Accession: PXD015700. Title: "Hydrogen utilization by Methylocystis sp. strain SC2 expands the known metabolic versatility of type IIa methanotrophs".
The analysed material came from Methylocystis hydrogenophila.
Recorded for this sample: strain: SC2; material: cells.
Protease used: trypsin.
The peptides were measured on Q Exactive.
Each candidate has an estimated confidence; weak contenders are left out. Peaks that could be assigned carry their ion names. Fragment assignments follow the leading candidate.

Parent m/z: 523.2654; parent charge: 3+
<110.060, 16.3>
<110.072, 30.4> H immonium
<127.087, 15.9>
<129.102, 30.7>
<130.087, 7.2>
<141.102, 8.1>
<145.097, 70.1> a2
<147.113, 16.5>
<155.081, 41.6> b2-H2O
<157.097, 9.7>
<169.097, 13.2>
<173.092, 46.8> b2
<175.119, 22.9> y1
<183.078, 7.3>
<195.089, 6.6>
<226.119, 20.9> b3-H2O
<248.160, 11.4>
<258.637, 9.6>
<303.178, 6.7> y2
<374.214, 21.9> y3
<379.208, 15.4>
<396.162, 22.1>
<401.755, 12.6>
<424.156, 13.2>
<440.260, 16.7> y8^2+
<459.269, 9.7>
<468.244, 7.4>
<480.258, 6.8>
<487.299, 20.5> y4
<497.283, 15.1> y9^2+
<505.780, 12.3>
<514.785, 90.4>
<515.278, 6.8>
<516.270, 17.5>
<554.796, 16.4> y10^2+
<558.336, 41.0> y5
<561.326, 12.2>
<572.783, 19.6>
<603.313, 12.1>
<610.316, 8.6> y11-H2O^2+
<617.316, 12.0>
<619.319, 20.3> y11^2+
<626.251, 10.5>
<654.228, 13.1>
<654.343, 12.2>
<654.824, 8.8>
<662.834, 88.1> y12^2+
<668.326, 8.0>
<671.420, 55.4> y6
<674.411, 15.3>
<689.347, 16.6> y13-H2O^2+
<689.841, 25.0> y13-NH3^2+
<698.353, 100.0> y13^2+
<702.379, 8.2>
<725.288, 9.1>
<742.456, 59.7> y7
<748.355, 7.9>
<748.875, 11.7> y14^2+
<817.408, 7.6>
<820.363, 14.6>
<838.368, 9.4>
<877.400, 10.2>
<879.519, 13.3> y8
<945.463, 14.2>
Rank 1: ATASEDNHALALAQR
Assignment confidence: very high
Modified residues: none
Elemental formula: C64H106N22O24
Mass error: -0.4 ppm
Order not shown by the fragments: none